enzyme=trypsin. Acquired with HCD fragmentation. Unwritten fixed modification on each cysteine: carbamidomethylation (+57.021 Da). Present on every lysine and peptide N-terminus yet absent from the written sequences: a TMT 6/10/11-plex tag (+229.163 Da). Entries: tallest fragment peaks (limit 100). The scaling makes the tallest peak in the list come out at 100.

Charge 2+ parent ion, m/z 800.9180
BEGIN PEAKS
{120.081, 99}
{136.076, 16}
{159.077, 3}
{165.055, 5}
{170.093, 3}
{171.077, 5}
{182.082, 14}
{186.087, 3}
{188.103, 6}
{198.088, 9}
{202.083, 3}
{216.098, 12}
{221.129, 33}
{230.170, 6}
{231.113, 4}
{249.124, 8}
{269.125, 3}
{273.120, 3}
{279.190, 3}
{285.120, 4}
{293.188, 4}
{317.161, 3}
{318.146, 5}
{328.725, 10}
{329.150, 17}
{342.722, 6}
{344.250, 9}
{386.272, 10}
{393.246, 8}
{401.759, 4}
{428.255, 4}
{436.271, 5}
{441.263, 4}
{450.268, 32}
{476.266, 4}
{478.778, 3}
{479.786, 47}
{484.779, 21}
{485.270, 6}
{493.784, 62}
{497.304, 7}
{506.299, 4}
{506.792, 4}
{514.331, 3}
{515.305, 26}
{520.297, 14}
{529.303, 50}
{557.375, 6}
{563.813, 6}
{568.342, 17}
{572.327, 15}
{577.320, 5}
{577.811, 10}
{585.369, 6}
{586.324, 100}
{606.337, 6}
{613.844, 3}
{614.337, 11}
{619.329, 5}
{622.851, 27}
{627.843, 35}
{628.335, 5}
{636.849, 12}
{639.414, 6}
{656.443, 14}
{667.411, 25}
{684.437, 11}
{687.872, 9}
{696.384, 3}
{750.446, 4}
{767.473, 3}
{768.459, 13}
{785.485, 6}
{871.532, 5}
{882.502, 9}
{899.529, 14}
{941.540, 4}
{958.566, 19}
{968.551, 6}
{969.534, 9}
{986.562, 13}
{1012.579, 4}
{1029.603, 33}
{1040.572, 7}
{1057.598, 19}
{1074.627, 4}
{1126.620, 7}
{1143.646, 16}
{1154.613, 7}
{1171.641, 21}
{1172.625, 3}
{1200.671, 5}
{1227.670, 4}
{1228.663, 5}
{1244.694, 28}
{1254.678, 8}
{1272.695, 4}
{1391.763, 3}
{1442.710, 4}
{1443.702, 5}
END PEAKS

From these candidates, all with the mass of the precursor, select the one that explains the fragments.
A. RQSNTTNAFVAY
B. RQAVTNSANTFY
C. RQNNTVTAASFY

Candidate B.

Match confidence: 99%
Matched peaks: y1 +Y = 182.082; y2 +F = 329.150; b1 +R = 386.272; b2 +Q = 514.331; b3 +A = 585.369; b4 +V = 684.437; b5 +T = 785.485; b6 +N = 899.529; b6^2 = 450.268; b7 +S = 986.562; b7^2 = 493.784; b8 +A = 1057.598; b8^2 = 529.303; b9 +N = 1171.641; b9^2 = 586.324; b10 +T = 1272.695; b10^2 = 636.849; b2-NH3 = 497.304; b3-NH3 = 568.342; b4-NH3 = 667.411; b5-H2O = 767.473; b5-NH3 = 768.459; b6-NH3 = 882.502; b6-H2O^2 = 441.263; b7-H2O = 968.551; b7-NH3 = 969.534; b7-H2O^2 = 484.779; b7-NH3^2 = 485.270; b8-NH3 = 1040.572; b8-H2O^2 = 520.297; b9-NH3 = 1154.613; b9-H2O^2 = 577.320; b9-NH3^2 = 577.811; b10-H2O = 1254.678; b10-H2O^2 = 627.843; b10-NH3^2 = 628.335; a3 = 557.375; a4 = 656.443; a6 = 871.532; a7 = 958.566; a8 = 1029.603; a9 = 1143.646; a10 = 1244.694; int. SA = 159.077; int. AN = 186.087; int. TN-CO = 188.103; int. TN-H2O = 198.088; int. NS = 202.083; int. TN = 216.098; int. TF-CO = 221.129; int. TF-H2O = 231.113; int. TF = 249.124; int. NSA = 273.120; immonium F = 120.081; immonium Y = 136.076; cleaved tag = 230.170